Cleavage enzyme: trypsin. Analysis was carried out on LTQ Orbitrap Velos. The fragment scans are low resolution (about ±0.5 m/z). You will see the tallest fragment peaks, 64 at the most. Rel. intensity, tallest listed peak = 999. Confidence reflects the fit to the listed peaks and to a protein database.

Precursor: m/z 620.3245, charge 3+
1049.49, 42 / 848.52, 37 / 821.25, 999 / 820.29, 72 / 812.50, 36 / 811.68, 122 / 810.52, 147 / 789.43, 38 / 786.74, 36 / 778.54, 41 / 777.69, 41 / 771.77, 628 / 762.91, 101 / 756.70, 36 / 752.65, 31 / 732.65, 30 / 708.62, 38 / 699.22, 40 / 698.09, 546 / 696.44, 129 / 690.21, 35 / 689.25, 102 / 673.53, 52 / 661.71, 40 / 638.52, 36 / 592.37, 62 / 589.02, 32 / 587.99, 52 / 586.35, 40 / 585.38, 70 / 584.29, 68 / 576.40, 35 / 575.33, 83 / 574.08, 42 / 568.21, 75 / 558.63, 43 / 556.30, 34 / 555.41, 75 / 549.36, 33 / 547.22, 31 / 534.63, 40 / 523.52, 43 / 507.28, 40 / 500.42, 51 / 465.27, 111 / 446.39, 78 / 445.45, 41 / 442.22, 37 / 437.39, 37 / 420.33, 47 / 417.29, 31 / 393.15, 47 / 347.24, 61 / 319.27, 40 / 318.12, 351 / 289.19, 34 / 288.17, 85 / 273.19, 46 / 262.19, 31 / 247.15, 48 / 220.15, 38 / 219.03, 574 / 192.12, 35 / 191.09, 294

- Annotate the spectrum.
  y14++ (821.25) | y13++ (771.77) | b2 (219.03) | y12++ (698.09) | b3 (318.12) | a2 (191.09) | y7 (810.52) | y6 (696.44) | b4 (465.27) | y12-H2O++ or y12-NH3++ (689.25) | y4 (446.39) | y10++ (585.38) | y3 (347.24) | b9 (1049.49)

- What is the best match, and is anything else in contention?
    AFVFPKETENSYVSLK, 99%

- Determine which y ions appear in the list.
  y3, y4, y6, y7, y10, y12, y13 and y14.

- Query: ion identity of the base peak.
  m/z 821.25 corresponds to y14++, i.e. the last 14 residues (VFPKETENSYVSLK), charge 2+.

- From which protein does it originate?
  C-reactive protein (JEQ12_001052, A0A836AQC9), residues 27 to 42 (not unique: other genes encoding it, 1).